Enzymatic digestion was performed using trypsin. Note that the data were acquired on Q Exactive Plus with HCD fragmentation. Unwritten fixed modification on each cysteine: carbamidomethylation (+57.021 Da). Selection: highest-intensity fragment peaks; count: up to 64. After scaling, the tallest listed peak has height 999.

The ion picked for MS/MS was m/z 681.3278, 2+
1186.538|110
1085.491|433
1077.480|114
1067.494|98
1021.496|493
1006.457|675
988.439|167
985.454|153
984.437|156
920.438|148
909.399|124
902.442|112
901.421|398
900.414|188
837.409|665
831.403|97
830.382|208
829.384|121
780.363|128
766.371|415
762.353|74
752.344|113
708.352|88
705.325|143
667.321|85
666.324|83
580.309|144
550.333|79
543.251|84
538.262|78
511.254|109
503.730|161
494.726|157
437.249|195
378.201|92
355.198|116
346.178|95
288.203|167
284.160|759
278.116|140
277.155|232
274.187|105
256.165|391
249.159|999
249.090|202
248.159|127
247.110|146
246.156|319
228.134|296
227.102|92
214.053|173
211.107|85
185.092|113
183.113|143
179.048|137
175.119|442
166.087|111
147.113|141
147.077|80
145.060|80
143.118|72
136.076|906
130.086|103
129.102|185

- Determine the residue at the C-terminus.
  Arginine, symbol R.

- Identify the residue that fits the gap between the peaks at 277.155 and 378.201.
  Difference 101.046, in line with threonine (T) (residue mass 101.048).

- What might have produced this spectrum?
  YITM[+15.9949]AGEYELR (0.90)

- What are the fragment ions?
  Imm-Y at 136.076 | y1 at 175.119 | a2 at 249.159 | b2 at 277.155 | y2 at 288.203 | y5-H2O^2+ at 346.178 | b3 at 378.201 | y9-CH4SO^2+ at 511.254 | y9^2+ at 543.251 | y4 at 580.309 | y6 at 766.371 | y7 at 837.409 | y8 at 984.437 | y9-CH4SO at 1021.496 | y9 at 1085.491

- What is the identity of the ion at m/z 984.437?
  The peak at m/z 984.437 is assigned to y8, which represents the last 8 residues (MAGEYELR), charge 1+.

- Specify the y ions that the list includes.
  y1, y2, y4, y6, y7, y8 and y9.

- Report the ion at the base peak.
  The ion a2 accounts for m/z 249.159: the first 2 residues (YI), charge 1+, minus CO.